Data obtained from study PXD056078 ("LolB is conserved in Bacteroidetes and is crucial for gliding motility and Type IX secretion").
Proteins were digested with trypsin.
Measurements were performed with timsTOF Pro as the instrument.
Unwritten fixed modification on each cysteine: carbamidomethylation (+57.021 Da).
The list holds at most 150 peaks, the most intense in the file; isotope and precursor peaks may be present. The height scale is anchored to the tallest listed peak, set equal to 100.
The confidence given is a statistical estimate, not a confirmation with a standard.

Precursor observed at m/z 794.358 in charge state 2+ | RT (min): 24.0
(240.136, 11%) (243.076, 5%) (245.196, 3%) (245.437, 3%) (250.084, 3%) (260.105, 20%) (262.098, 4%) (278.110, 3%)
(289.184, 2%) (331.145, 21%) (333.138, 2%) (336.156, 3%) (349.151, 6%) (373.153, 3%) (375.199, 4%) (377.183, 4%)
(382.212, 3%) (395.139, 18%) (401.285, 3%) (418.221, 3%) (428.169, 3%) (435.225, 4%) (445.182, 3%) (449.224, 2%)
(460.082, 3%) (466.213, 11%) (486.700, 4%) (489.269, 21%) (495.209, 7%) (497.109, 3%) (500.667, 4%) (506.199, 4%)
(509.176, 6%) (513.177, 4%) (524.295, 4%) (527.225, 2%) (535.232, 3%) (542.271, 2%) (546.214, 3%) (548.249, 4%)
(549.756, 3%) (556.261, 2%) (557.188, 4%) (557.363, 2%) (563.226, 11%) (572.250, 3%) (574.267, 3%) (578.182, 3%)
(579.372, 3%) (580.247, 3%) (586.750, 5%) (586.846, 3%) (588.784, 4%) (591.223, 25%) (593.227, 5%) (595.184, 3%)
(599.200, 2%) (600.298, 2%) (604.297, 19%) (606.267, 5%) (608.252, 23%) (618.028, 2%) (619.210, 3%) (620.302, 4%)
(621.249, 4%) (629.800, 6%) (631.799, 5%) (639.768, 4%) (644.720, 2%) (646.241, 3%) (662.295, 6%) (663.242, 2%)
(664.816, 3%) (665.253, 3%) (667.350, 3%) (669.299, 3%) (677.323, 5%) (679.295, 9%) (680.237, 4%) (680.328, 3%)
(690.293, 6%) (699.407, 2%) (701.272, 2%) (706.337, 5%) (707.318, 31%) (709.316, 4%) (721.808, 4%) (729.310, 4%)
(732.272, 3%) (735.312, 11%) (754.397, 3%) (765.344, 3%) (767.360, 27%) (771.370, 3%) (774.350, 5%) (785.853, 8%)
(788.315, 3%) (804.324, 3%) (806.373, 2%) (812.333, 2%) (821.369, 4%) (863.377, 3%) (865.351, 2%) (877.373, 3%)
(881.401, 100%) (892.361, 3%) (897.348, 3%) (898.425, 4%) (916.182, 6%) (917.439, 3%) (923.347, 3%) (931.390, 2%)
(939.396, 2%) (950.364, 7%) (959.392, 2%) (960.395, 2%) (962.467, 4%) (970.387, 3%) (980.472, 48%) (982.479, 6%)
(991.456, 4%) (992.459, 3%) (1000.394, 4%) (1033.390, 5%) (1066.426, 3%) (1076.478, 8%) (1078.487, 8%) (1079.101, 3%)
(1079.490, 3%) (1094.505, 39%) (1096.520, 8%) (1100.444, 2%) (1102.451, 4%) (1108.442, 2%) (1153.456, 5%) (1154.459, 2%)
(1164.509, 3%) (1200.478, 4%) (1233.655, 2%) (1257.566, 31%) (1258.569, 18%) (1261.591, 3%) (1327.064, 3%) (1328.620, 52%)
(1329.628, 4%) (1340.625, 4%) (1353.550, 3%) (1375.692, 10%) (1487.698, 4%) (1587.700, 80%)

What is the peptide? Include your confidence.
VCAYNVNYDAEAAK (99%)

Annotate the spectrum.
289.184 y3, 489.269 y5, 604.297 y6, 767.360 y7, 881.401 y8, 980.472 y9, 1094.505 y10, 1257.566 y11, 1328.620 y12, 664.816 y12^2+, 260.105 b2, 331.145 b3, 608.252 b5, 707.318 b6, 821.369 b7, 962.467 y9-H2O, 591.223 b5-NH3, 690.293 b6-NH3, 804.324 b7-NH3, 1153.456 b10-NH3, 1353.550 b12-NH3, 785.853 prec-NH3^2+, 349.151 internal-AYN, 377.183 internal-YNV, 395.139 internal-CAY, 1154.459 b10-NH3 isotope, 1258.569 y11 isotope, 1329.628 y12 isotope

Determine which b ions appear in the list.
b2, b3, b5, b6 and b7.

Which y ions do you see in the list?
y3, y5, y6, y7, y8, y9, y10, y11 and y12.

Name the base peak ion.
The peak at m/z 881.401 comes from y8, that is, the last 8 residues (NYDAEAAK), charge 1+.